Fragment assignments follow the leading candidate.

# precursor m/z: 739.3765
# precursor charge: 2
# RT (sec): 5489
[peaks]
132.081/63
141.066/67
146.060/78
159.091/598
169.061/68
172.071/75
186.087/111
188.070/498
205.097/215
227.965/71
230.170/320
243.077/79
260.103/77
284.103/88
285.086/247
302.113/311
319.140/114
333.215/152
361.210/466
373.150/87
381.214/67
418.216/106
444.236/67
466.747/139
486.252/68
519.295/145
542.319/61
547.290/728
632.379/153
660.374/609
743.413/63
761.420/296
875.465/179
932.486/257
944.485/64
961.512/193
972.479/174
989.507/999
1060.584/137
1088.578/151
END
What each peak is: Imm-W at 159.091; int NG at 172.071; int AN at 186.087; y1 at 205.097; cleaved tag at 230.170; y2-NH3 at 302.113; y2 at 319.140; a1 at 333.215; b1 at 361.210; y3-NH3 at 373.150; a2 at 519.295; b2 at 547.290; a3 at 632.379; b3 at 660.374; b4-H2O at 743.413; b4 at 761.420; b5 at 875.465; b6 at 932.486; a7 at 961.512; b7-NH3 at 972.479; b7 at 989.507; a8 at 1060.584; b8 at 1088.578
Possible sequences:
#1 (+229.16)-MWITNGGVANW (99%)
Formula: C65[13C]4H101N16[15N]O17S
Precursor mass error: -0.1 ppm
Intensity explained: 77%
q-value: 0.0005
Protein match: Medium-chain specific acyl-CoA dehydrogenase, mitochondrial (Mcad, Q9VSA3)
Location: 186-196
Species: Drosophila melanogaster
Cleavage: one end was not made by the enzyme
Residues the ladder does not order: none

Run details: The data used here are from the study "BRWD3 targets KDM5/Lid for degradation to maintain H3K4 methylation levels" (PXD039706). The analysed material came from Drosophila melanogaster. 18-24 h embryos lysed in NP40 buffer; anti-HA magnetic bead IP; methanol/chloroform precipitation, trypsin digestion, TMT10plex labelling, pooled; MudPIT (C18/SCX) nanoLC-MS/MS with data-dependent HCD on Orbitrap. Conditions of this sample: material: embryos; time: 18-24 h after egg laying; extract: anti-HA immunoprecipitation; mixed conditions: BRWD3-HA IP and Oregon-R control IP, 3 replicates each. The digest was prepared with trypsin. Mass spectrometer Orbitrap Fusion, fragmentation HCD.